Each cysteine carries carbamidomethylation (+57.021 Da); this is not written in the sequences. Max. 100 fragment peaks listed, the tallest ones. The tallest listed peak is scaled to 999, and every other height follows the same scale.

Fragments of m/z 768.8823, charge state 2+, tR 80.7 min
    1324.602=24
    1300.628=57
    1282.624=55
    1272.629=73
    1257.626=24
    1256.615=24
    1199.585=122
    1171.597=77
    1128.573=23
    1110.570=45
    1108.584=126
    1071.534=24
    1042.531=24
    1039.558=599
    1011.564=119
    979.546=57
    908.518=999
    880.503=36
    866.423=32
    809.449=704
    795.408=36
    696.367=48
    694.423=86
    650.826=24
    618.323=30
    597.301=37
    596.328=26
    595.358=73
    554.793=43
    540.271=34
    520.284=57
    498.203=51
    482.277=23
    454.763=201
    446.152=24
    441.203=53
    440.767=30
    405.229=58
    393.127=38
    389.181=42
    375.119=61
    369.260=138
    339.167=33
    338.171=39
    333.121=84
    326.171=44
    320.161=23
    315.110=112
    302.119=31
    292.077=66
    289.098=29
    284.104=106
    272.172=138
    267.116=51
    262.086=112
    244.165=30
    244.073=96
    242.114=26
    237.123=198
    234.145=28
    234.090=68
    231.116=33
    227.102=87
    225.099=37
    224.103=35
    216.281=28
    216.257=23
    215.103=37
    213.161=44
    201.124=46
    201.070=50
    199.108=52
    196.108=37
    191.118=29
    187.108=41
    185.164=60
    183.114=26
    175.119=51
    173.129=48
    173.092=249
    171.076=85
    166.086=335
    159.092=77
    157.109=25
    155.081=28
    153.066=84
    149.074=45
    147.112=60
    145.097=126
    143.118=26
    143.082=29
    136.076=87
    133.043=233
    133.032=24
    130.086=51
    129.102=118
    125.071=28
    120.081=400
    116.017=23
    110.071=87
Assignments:
y1	166.086
y2	237.123
y3	338.171
y4	498.203
y11	1324.602
b2	213.161
b3	369.260
b5	595.358
b6	694.423
b7	809.449
b7++	405.229
b8	908.518
b8++	454.763
b9	1039.558
b9++	520.284
b10	1199.585
b11	1300.628
b11++	650.826
y3-H2O	320.161
b11-H2O	1282.624
a2	185.164
a9	1011.564
a10	1171.597
int TA-CO	145.097
int TA-H2O	155.081
int TA	173.092
int VD-CO	187.108
int PE-CO	199.108
int VD	215.103
int PE	227.102
int VM	231.116
int CT-CO	234.090
int CT-H2O	244.073
int CT	262.086
int MC	292.077
int CTA-H2O	315.110
int PEV	326.171
int CTA	333.121
int MCT	393.127
Imm-F	120.081
Imm-C(cam)	133.043
Putative peptide: LVRPEVDVMCTAF - secure, 99%
Modified residues: only the fixed ones
Formula: C67H109N17O20S2
Monoisotopic mass: 1535.7476 Da
Mass error: +1.6 ppm
Bond coverage: 10 of 12
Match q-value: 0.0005
From protein: Albumin (ALB, P02768)
Residues: 139-151
Species: Homo sapiens
Precursor neutral mass: 1535.750 Da

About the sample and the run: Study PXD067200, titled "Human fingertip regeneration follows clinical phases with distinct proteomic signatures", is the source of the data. Taxon: Homo sapiens. The sample: material: wound fluid; clinical group: fingertip amputation wound; treatment: silicone finger cap. Enzyme used for proteolysis: trypsin. Mass spectrometer used: Q Exactive HF.